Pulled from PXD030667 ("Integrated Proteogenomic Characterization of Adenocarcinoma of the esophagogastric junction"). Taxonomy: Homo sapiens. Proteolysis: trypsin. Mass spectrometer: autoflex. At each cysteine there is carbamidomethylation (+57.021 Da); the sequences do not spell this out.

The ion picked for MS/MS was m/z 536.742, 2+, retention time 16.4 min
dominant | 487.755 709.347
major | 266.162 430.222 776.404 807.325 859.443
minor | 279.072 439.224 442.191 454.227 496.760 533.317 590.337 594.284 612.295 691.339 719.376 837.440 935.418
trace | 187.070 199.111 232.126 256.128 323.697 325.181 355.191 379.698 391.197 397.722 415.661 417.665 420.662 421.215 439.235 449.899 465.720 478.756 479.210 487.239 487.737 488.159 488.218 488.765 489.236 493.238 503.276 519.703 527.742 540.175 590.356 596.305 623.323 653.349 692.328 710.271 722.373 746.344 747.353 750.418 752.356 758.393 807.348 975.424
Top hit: HKPGLGEGT[Phospho]P, 0.99
Formula: C43H70N13O17P; Theoretical neutral mass: 1071.4750 Da; Backbone bonds with an ion: 8 of 9; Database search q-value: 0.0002; Protein match: Protein S100-A9 (S100A9, P06702); Observed mass: 1071.469 Da; Order not shown by the fragments: G4-L5
Annotated peaks:
- 187.070: GE internal
- 256.128: y3-H3PO4
- 266.162: b2
- 279.072: y2-H2O
- 379.698: b8-H2O++
- 430.222: b9-H3PO4++
- 442.191: y5-H3PO4
- 454.227: PGLGE internal
- 479.210: b9++
- 487.755: precursor-H3PO4++
- 527.742: precursor-H2O++
- 533.317: b5
- 590.337: b6
- 612.295: y7-H3PO4
- 709.347: y8-H3PO4
- 710.271: y7
- 719.376: b7
- 758.393: b8-H2O
- 776.404: b8
- 807.325: y8
- 837.440: y9-H3PO4
- 859.443: b9-H3PO4
- 935.418: y9